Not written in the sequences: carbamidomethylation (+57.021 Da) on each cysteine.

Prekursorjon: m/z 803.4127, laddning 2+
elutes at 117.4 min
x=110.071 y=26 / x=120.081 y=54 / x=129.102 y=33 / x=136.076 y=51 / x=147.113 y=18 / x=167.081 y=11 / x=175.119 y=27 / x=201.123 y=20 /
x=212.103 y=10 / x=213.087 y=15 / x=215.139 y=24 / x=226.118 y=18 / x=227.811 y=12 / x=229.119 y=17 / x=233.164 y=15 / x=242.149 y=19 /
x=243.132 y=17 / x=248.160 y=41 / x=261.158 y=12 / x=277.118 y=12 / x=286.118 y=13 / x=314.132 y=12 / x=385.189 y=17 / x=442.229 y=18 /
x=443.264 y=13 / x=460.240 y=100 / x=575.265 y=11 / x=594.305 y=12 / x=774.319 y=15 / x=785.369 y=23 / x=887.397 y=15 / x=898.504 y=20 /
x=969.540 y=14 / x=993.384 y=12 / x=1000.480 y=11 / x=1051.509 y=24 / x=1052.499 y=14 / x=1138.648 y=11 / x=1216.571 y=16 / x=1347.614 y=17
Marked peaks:
m/z 120.081: F immonium
m/z 129.102: y1-H2O
m/z 147.113: y1
m/z 242.149: b3
m/z 1051.509: y9
Proposed peptide: AGLLAEPQIAMFCGK
Match confidence: speculative, 30%
Measured neutral mass: 1604.811 Da

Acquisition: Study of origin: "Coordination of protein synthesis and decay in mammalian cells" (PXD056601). Source species: Mus musculus. Proteins were digested with trypsin. Setup: Orbitrap Exploris 480, HCD.